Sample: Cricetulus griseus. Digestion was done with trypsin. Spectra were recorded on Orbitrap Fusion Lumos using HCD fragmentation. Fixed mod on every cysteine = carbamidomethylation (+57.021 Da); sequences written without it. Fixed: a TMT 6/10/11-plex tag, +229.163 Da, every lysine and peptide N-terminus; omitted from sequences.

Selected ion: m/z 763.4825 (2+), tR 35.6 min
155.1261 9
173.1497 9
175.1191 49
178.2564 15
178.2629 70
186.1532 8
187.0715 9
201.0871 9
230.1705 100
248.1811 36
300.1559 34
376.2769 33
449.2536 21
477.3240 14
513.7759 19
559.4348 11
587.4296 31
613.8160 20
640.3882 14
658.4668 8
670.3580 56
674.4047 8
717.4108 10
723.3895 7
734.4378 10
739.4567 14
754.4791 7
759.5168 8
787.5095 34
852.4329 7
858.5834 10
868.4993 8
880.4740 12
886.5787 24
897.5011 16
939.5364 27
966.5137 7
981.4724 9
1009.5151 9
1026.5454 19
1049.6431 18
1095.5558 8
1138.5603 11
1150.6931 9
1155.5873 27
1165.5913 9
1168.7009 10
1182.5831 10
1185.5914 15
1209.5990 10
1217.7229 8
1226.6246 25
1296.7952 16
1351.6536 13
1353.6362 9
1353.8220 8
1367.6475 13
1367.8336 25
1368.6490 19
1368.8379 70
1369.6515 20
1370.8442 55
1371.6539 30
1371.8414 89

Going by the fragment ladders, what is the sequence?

A neutral mass of 1524.950 Da follows from the precursor at m/z 763.4825 with charge 2+.

y series, C-terminal residue first, counted from water plus a proton (19.018):
y1 376.2769: +357.2591 = K(+229.16)
y2 477.3240: +101.0471 = T
y3 640.3882: +163.0642 = Y
y4 739.4567: +99.0685 = V
y5 868.4993: +129.0426 = E
y6 939.5364: +71.0371 = A
From the final y ion to the full peptide (MH+): 586.42 = K(+229.16) with the terminal +229.16

From the N-terminus, the b series, with one proton (1.007) as its origin:
b1 587.4296: +586.4223 = K(+229.16) with the terminal +229.16
b2 658.4668: +71.0372 = A
b3 787.5095: +129.0427 = E
b4 886.5787: +99.0692 = V
b5 1049.6431: +163.0644 = Y
b6 1150.6931: +101.0500 = T
(MH+ - H2O) less the final b ion: 357.25 = K(+229.16)

The sequence assigned to this spectrum is KAEVYTK, and its computed mass is 1524.948 Da.

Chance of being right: 99%
Peak assignments: tag ion = 230.1705; y1 = 376.2769; y2 = 477.3240; a1 = 559.4348; b1 = 587.4296; y3 = 640.3882; b2 = 658.4668; y4 = 739.4567; precursor-H2O^2 = 754.4791; a3 = 759.5168; b3 = 787.5095; a4 = 858.5834; y5 = 868.4993; b4 = 886.5787; y6 = 939.5364; b5 = 1049.6431; b6 = 1150.6931